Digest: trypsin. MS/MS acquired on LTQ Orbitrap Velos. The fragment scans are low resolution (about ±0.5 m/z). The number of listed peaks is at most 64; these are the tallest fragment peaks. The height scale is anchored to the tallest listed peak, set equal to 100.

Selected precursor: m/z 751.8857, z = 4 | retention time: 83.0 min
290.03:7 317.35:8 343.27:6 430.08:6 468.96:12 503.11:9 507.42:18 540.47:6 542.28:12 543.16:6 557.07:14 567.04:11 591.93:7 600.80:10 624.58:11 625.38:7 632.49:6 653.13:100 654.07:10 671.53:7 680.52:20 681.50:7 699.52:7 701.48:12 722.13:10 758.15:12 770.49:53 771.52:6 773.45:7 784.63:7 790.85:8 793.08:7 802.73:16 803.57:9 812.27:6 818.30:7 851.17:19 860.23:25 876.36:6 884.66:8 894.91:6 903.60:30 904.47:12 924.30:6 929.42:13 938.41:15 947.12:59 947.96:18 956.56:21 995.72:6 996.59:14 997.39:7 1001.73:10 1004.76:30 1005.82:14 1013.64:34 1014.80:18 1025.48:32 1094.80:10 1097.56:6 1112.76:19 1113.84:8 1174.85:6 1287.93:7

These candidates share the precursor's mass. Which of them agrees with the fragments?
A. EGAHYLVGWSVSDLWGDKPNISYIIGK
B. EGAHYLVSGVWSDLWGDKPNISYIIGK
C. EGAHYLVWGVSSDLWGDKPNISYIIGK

Best fit: C

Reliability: 0.99
Annotated peaks: {"317.35": "y3", "503.11": "y9++", "507.42": "b9++", "557.07": "b10++", "567.04": "y10++", "624.58": "y11++", "653.13": "y12++", "671.53": "b6", "680.52": "y6", "681.50": "y6 M+1", "701.48": "b13++", "758.15": "b14++", "770.49": "b7", "771.52": "b7 M+1", "802.73": "y14++", "851.17": "b15++ or y15-H2O++", "860.23": "y15++", "903.60": "y16++", "947.12": "y17++", "956.56": "b8", "996.59": "y18++ or b9-NH3", "1004.76": "y9", "1005.82": "y9 M+1", "1013.64": "b9", "1014.80": "b9 M+1", "1025.48": "y19++", "1112.76": "b10", "1113.84": "b10 M+1"}